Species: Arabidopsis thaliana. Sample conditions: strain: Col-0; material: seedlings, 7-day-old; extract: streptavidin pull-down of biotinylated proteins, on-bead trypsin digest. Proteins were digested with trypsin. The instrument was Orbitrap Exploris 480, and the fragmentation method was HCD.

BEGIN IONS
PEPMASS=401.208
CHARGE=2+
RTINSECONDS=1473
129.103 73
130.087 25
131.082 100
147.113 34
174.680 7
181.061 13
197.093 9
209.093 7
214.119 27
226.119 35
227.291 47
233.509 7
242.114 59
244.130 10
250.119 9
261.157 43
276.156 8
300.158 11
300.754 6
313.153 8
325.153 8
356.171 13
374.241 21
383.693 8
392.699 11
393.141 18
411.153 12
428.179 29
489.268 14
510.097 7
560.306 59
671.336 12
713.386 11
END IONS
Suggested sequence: [Delta:H(2)C(2)]-SQADINK (0.90)
Calculated monoisotopic mass: 800.4028 Da; Share of listed intensity explained: 59%; Bonds covered: 5 of 6; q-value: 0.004; Precursor neutral mass: 800.401 Da
Identified fragments:
* 147.11 = y1
* 261.16 = y2
* 374.24 = y3
* 489.27 = y4
* 560.31 = y5
* 242.11 = b2
* 313.15 = b3
* 428.18 = b4
* 129.10 = y1-H2O
* 130.09 = y1-NH3
* 244.13 = y2-NH3
* 671.34 = y6-NH3
* 411.15 = b4-NH3
* 214.12 = a2
* 392.70 = p-NH3 2+
* 300.16 = internal-ADI